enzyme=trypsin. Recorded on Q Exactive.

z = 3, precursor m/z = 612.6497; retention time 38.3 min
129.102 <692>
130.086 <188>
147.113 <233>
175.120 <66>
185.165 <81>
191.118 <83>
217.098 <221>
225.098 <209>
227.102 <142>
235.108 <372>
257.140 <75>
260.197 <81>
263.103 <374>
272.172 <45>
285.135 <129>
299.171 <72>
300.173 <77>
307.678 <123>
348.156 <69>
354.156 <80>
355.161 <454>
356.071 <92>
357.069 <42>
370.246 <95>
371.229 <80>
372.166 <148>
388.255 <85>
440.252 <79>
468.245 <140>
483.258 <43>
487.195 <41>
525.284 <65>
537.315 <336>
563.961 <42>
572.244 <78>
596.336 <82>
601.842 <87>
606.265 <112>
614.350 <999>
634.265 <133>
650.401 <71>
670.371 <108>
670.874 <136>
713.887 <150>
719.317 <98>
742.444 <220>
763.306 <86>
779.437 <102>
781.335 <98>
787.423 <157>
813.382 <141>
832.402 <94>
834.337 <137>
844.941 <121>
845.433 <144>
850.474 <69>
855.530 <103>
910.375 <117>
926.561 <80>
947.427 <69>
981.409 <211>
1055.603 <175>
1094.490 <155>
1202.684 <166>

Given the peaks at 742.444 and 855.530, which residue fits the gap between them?
Here the gap is 113.086, a match for leucine or isoleucine (L/I) with its residue mass of 113.084.

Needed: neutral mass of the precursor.
With 1.00728 as the proton mass, (m/z − 1.00728) × 3 = 1834.927 Da.

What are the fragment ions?
147.113 y1, 260.197 y2, 388.255 y3, 614.350 y5, 307.678 y5^2, 742.444 y6, 855.530 y7, 926.561 y8, 1055.603 y9, 1202.684 y10, 601.842 y10^2, 670.371 y11^2, 713.887 y12^2, 787.423 y13^2, 525.284 y13^3, 844.941 y14^2, 263.103 b2, 634.265 b5, 781.335 b6, 910.375 b7, 981.409 b8, 1094.490 b9, 129.102 y1-18, 130.086 y1-17, 370.246 y3-18, 371.229 y3-17, 596.336 y5-18, 235.108 a2, 606.265 a5, 225.098 internal-SH, 227.102 internal-PE, 257.140 internal-HF-28, 285.135 internal-HF, 348.156 internal-FEA, 354.156 internal-FSH-18, 355.161 internal-PEQ, 372.166 internal-FSH, 468.245 internal-PEQI, 483.258 internal-KPEQ, 487.195 internal-DFSH, 670.874 y11^2+i

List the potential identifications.
FDFSHFEAIKPEQIK
Probability: 99%